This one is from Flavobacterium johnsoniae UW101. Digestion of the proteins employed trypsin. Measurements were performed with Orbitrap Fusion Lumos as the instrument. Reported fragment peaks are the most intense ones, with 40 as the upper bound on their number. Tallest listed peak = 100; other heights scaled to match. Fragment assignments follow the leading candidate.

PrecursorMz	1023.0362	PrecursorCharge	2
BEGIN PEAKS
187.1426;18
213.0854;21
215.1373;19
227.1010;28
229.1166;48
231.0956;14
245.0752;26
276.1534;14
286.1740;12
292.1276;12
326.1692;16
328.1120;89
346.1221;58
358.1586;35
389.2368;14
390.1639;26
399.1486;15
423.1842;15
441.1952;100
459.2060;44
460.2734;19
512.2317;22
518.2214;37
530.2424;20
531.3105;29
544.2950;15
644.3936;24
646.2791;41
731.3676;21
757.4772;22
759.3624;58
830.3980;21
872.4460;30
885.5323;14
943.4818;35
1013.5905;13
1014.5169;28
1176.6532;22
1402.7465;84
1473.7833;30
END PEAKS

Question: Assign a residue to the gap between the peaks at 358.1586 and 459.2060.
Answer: The match is threonine (T): gap 101.0474, residue mass 101.0477.

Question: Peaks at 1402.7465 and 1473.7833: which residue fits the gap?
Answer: The step is 71.0368; alanine (A) has residue mass 71.0371 and matches it.

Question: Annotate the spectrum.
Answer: y2 +EK (276.1534) | y3 +L (389.2368) | y4 +A (460.2734) | y5 +A (531.3105) | y6 +L (644.3936) | y7 +L (757.4772) | y8 +Q (885.5323) | y9 +Q (1013.5905) | y10 +Y (1176.6532) | y12 +PE (1402.7465) | y13 +A (1473.7833) | b2 +ID (229.1166) | b3 +E (358.1586) | b4 +T (459.2060) | b4-H2O (441.1952) | precursor-NH3^2 (1014.5169) | int TI-CO (187.1426) | int ET-H2O (213.0854) | int TI (215.1373) | int PE (227.1010) | int ET (231.0956) | int DE (245.0752) | int TIA (286.1740) | int YQ (292.1276) | int DET-H2O (328.1120) | int DET (346.1221) | int PEY (390.1639) | int PEYQ (518.2214) | int PEYQQ (646.2791) | int PEYQQL (759.3624)

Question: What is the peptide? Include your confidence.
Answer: IDETIAPEYQQLLAALEK - 99%

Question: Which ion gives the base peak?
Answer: Identity of m/z 441.1952: b4-H2O - the first 4 residues (IDET), charge 1+ after loss of water.

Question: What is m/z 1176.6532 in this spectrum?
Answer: It is y10 at m/z 1176.6532: the last 10 residues (YQQLLAALEK), charge 1+.